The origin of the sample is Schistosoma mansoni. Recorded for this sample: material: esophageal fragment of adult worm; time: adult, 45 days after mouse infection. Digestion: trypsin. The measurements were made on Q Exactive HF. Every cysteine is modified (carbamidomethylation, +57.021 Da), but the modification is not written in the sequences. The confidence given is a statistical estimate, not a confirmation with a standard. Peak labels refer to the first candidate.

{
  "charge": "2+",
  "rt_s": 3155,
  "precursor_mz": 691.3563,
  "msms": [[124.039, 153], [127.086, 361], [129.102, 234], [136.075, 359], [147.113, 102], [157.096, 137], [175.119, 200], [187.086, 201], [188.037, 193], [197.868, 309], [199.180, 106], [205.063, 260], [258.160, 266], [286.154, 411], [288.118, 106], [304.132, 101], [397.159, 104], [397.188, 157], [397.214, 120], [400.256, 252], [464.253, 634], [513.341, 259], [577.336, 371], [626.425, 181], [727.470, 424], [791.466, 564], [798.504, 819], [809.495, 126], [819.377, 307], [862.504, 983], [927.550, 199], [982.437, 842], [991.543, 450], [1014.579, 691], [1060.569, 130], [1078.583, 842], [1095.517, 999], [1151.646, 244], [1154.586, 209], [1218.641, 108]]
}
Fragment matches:
mz,ion
147.113,y1 +K
464.253,y4 +GM[+15.9949]L
577.336,y5 +L
791.466,y7 +TL
862.504,y8 +A
991.543,y9 +E
1078.583,y10 +S
157.096,b2 +VG
304.132,b3 +M[+15.9949]
400.256,y4-CH4SO
513.341,y5-CH4SO
626.425,y6-CH4SO
727.470,y7-CH4SO
798.504,y8-CH4SO
927.550,y9-CH4SO
1014.579,y10-CH4SO
1060.569,y10-H2O
1218.641,y12-CH4SO
129.102,a2
288.118,internal SEA
Candidate sequences:
#1 VGM[+15.9949]SEATLLGM[+15.9949]LK - 0.99
Chemical formula: C58H104N14O20S2
Mass error: -0.9 ppm
Explained intensity: 56%
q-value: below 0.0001
Source protein: 60S acidic ribosomal protein P0 (C4PZS5)
Position in protein: 167-179
Organism: Schistosoma mansoni
Residues the ladder does not order: V1-G2, T7-L8, G10-L12